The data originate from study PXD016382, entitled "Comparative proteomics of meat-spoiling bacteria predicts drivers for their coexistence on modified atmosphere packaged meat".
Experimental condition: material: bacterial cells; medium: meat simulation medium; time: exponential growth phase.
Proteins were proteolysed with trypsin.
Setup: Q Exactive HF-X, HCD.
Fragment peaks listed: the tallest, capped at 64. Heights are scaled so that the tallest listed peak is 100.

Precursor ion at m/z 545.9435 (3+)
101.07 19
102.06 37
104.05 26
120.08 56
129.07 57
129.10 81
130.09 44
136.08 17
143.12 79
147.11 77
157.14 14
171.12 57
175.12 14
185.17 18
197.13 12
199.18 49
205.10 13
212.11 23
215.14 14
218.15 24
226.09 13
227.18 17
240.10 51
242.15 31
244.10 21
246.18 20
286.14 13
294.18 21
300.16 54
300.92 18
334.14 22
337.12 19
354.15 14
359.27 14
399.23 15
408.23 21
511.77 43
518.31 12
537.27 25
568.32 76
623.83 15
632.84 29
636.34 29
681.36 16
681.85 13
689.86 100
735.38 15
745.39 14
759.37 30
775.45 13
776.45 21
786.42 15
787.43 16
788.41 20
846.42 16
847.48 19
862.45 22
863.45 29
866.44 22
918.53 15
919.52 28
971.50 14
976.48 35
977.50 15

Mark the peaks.
  147.11 y1 +K
  294.18 y2 +F
  408.23 y3 +N
  537.27 y4 +E
  636.34 y5 +V
  866.44 y7 +TE
  511.77 y8 2+ +R
  568.32 y9 2+ +L
  632.84 y10 2+ +E
  689.86 y11 2+ +N
  129.10 y1-H2O
  130.09 y1-NH3
  623.83 y10-H2O 2+
  240.10 b2-H2O
  354.15 b3-H2O
  102.06 a1
  101.07 imm(Q)
  120.08 imm(F)

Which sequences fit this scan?
EQNELRTEVENFK [secure]

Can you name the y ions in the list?
y1, y2, y3, y4, y5, y7, y8, y9, y10 and y11.

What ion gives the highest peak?
m/z 689.86, ion y11 2+, the last 11 residues (NELRTEVENFK), charge 2+.

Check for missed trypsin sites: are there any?
Missed cleavage count: 1; located after R6.